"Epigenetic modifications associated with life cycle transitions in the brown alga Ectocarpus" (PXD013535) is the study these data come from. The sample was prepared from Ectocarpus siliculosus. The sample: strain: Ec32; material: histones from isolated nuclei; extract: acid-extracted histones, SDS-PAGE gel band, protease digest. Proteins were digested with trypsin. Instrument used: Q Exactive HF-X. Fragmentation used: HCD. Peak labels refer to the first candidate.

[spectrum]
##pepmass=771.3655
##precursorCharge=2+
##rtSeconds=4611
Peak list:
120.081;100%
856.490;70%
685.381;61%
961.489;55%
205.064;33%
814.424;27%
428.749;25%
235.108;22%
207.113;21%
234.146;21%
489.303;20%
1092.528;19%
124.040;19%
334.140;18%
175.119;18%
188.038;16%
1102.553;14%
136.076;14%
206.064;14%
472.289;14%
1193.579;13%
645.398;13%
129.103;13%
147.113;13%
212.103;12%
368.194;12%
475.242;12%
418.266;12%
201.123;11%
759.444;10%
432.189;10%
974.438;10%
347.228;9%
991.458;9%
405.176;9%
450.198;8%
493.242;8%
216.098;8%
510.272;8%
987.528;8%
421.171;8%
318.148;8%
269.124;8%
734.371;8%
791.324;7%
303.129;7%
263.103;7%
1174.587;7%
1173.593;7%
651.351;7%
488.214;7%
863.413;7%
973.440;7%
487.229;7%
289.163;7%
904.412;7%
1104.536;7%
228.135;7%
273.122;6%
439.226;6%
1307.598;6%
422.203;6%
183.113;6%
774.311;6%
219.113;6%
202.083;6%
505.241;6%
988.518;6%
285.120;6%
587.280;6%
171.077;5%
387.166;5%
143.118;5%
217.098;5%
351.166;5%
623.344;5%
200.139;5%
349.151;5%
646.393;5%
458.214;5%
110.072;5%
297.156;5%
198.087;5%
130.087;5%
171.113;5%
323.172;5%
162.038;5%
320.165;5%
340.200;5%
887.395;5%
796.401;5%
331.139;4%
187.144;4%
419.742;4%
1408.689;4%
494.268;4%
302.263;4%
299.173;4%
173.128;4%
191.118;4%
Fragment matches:
175.119,y1
289.163,y2
475.242,y3
685.381,y5
814.424,y6
961.489,y7
1092.528,y8
1193.579,y9
235.108,b2
349.151,b3
450.198,b4
458.214,y3-17
217.098,b2-18
331.139,b3-18
432.189,b4-18
207.113,a2
422.203,a4
285.120,SNT-18 internal
303.129,SNT internal
120.081,Imm-F
Peptide candidates: {"FSNTMFEPIWNR": 0.99}
Mods: none; Chemical formula: C71H100N18O19S; Cleavages seen: 9 of 11; Protein: Glucose-6-phosphate 1-dehydrogenase (G6PDH, D7FLD0); Location: 224-235; Species: Ectocarpus siliculosus; Residues the ladder does not order: F1-S2, P8-I9